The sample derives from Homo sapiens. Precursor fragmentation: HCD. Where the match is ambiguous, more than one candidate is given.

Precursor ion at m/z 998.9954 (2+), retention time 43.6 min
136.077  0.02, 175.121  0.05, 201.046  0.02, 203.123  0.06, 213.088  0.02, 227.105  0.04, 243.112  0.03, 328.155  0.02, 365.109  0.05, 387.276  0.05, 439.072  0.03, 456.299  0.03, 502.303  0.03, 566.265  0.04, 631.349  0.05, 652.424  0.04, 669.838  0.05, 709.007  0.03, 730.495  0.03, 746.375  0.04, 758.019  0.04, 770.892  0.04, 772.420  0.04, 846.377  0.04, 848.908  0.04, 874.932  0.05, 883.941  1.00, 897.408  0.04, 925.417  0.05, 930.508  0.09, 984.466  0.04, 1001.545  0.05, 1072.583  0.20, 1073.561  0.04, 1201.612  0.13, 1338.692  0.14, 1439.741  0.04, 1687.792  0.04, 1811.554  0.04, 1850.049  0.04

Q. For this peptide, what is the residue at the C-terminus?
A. The residue is arginine (R).

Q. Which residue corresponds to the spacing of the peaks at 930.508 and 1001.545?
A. gap=71.037; residue=alanine (A); residue mass=71.037

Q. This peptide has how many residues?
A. Residues: 18.

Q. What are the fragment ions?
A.
| m/z | ion |
|---|---|
| 175.121 | y(1) +R |
| 387.276 | y(3) +VL |
| 502.303 | y(4) +D |
| 631.349 | y(5) +E |
| 746.375 | y(6) +D |
| 930.508 | y(8) +AI |
| 1001.545 | y(9) +A |
| 1072.583 | y(10) +A |
| 1201.612 | y(11) +E |
| 1338.692 | y(12) +H |
| 669.838 | y(12)²⁺ |
| 1439.741 | y(13) +T |
| 770.892 | y(14)²⁺ +T |
| 883.941 | y(16)²⁺ +PE |
| 925.417 | b(8) |
| 874.932 | y(16)-H2O²⁺ |
| 203.123 | a(2) |
| 227.105 | int(PE) |
| 328.155 | int(PET) |
| 566.265 | int(PETTH) |

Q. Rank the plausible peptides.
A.
1) MVPETTHEAAAIDEDVLR [confident]

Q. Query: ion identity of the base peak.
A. m/z 883.941 represents y(16)²⁺, namely the last 16 residues (PETTHEAAAIDEDVLR), charge 2+.

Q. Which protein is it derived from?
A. RING-type E3 ubiquitin-protein ligase PPIL2 (PPIL2, Q13356), residues 255 to 272.

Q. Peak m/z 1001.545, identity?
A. For m/z 1001.545, the assignment is y(9): the last 9 residues (AAIDEDVLR), charge 1+.